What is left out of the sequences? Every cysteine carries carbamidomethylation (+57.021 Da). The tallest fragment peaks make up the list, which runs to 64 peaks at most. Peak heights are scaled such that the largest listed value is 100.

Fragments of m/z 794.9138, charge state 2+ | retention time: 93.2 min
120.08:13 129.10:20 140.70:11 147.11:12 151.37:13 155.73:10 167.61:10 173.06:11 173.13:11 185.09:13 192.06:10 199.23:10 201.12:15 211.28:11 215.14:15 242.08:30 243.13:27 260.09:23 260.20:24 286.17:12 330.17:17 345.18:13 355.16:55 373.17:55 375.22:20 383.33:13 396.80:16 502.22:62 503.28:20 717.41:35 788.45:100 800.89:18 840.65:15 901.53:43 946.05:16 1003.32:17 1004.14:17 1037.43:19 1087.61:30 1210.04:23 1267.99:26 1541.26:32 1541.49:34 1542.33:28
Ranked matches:
* (carb)-ESLEWLATIGADLK, probability 90%
Formula: C71H113N17O24
Precursor mass error: -0.9 ppm
Backbone bonds with an ion: 11 of 13
Precursor neutral mass: 1587.813 Da
Residues whose order the peaks leave open: T8-I9, G10-A11
Ions assigned:
y8	788.45
b4	502.22
b3	373.17
b3-H2O	355.16
y9	901.53
y7	717.41
y10	1087.61
b2-H2O	242.08
internal LE	243.13
y2	260.20
b2	260.09
y3	375.22
y5	503.28
y1-H2O	129.10
internal SLE	330.17
internal TI	215.14
internal SL	201.12
a3	345.18
y1	147.11
internal LAT	286.17
internal SL-CO	173.13
b1	173.06

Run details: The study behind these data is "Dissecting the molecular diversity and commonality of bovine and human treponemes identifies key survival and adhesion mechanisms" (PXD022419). Sample details: organism: Treponema phagedenis; material: cell pellet. Enzyme: trypsin. Analysis was carried out on Q Exactive.